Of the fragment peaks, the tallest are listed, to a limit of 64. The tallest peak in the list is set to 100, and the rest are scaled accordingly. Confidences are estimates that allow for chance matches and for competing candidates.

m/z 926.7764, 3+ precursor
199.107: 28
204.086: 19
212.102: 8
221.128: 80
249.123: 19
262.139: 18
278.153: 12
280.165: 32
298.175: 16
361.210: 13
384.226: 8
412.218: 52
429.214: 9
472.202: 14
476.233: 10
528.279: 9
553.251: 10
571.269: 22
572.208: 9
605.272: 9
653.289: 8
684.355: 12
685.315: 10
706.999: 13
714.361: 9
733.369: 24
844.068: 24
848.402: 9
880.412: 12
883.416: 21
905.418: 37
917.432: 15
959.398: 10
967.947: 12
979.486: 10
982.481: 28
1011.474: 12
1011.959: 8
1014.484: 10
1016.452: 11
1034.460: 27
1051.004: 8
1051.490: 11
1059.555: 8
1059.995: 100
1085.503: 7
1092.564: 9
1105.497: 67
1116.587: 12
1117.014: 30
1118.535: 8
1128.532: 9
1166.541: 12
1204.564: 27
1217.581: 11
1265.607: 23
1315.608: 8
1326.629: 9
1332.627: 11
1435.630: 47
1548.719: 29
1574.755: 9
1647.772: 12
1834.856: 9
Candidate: TFPTVNPSTGEVICQVAEGDKEDVDK, 0.99
Modifications: none | Molecular formula: C118H188N30O45S | Theoretical neutral mass: 2777.3066 Da | Precursor mass error: +0.3 ppm | Share of listed intensity explained: 77% | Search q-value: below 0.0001 | Protein: Aldehyde dehydrogenase, mitochondrial (ALDH2, P05091) | Species: Homo sapiens | Neutral mass: 2777.307 Da | Order taken from the database: T1-F2, P3-T4, G10-E11, D25-K26
Fragment annotation:
internal PT: 199.107
internal NP: 212.102
a2: 221.128
b2: 249.123
y2: 262.139
internal PTV-H2O: 280.165
internal PTV: 298.175
y3: 361.210
internal PTVN: 412.218
b4-H2O: 429.214
internal PSTGE: 472.202
y4: 476.233
b5-H2O: 528.279
y10²⁺: 553.251
internal PSTGEV: 571.269
y5: 605.272
y6: 733.369
y24³⁺: 844.068
y7: 848.402
y16-NH3²⁺: 880.412
y8: 905.418
y17²⁺: 917.432
y18²⁺: 967.947
y19²⁺: 1011.474
y9-H2O: 1016.452
y9: 1034.460
y20-NH3²⁺: 1051.490
y20²⁺: 1059.995
y10: 1105.497
y21²⁺: 1117.014
y22²⁺: 1166.541
y11: 1204.564
y24²⁺: 1265.607
y12-NH3: 1315.608
y12: 1332.627
y13: 1435.630
y14: 1548.719
b15: 1574.755
y15: 1647.772

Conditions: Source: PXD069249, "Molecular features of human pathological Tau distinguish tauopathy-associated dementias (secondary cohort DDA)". Organism of origin: Homo sapiens. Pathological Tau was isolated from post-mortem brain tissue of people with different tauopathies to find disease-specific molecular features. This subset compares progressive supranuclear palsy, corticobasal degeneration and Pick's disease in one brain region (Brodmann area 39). Conditions of this sample: material: brain tissue, Brodmann area 39; extract: sarkosyl-insoluble fraction; clinical group: progressive supranuclear palsy. The protease here was trypsin. Acquisition details: instrument Q Exactive HF, fragmentation HCD.